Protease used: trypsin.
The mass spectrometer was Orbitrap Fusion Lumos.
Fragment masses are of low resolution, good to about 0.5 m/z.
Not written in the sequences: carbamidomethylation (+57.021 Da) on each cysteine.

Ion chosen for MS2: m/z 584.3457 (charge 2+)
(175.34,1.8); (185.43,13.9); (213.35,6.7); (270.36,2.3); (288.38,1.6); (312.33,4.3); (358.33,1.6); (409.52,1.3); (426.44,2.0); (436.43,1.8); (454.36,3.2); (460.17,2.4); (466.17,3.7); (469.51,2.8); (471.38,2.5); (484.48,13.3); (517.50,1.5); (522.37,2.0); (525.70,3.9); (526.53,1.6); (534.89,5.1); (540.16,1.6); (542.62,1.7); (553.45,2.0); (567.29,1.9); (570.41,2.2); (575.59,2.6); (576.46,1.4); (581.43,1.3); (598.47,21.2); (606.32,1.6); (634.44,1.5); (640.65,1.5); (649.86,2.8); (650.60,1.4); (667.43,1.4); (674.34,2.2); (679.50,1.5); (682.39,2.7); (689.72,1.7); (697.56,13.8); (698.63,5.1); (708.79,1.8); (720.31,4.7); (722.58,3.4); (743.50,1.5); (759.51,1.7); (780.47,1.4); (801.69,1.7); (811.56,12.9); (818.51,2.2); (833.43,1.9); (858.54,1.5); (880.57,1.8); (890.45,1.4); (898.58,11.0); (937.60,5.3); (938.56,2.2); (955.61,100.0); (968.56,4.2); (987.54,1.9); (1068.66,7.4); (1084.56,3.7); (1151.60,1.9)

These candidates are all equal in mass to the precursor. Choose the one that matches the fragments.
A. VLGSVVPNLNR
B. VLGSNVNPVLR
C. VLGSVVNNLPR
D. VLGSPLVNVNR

VLGSNVNPVLR, labeled B. Matched fragment ions of the b and y series: 8 for A, 15 for B, 8 for C and 11 for D.

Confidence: 99%
Peak identities: 484.48 y4 | 598.47 y5 | 697.56 y6 | 811.56 y7 | 898.58 y8 | 955.61 y9 | 1068.66 y10 | 534.89 y10(2+) | 213.35 b2 | 471.38 b5 | 570.41 b6 | 937.60 y9-H2O | 454.36 b5-NH3 | 185.43 a2 or y3-H2O(2+) | 575.59 precursor-H2O(2+) | 698.63 y6 M+1